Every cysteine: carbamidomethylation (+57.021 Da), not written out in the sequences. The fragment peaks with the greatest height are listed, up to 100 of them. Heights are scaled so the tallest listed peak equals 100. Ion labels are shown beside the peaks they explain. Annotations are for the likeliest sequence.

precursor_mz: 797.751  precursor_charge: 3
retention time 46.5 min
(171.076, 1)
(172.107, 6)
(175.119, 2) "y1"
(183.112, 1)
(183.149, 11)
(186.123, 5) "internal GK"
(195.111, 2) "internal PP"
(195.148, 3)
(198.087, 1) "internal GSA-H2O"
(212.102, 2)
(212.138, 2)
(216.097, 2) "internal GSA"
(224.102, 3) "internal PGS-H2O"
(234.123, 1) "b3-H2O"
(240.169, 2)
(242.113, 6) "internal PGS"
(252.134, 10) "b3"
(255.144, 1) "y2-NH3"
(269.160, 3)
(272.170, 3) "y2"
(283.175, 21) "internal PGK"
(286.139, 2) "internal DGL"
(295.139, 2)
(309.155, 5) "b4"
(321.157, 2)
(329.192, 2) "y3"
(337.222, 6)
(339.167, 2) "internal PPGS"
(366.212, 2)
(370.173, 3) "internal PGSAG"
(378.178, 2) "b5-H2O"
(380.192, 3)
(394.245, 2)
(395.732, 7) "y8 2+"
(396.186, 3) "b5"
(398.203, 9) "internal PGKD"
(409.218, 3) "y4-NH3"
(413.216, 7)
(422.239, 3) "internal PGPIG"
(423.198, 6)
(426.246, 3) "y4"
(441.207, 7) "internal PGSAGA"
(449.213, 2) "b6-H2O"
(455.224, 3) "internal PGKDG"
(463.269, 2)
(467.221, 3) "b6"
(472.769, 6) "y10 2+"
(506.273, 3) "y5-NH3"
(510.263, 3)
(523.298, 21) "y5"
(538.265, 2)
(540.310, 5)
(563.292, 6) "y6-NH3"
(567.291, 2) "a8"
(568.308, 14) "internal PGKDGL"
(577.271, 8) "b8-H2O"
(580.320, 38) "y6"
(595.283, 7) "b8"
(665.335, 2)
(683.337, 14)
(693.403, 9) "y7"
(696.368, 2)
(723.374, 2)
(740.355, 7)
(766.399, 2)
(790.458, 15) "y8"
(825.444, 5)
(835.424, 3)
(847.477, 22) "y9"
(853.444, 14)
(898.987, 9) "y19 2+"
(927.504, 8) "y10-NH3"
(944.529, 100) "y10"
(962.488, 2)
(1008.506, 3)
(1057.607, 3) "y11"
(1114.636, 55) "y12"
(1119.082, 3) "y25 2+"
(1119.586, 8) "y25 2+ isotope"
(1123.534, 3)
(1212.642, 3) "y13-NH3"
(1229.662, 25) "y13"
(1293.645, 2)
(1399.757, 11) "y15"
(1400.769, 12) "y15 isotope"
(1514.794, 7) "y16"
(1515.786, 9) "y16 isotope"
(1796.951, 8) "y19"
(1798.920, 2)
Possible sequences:
1. GPPGSAGAPGKDGLN[Deamidated]GLPGPIGPPGPR (99%)
Mods: deamidation on N15 | Formula: C105H167N31O33 | Calculated monoisotopic mass: 2390.2343 Da | Share of listed intensity explained: 79% | Cleavages seen: 21 of 26 | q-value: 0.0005 | Species: Homo sapiens | Precursor neutral mass: 2390.231 Da

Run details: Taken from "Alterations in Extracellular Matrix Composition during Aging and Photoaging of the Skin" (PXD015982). Sample origin: Homo sapiens. Recorded for this sample: material: skin, hip. enzyme=trypsin. The instrument used was LTQ Orbitrap Velos.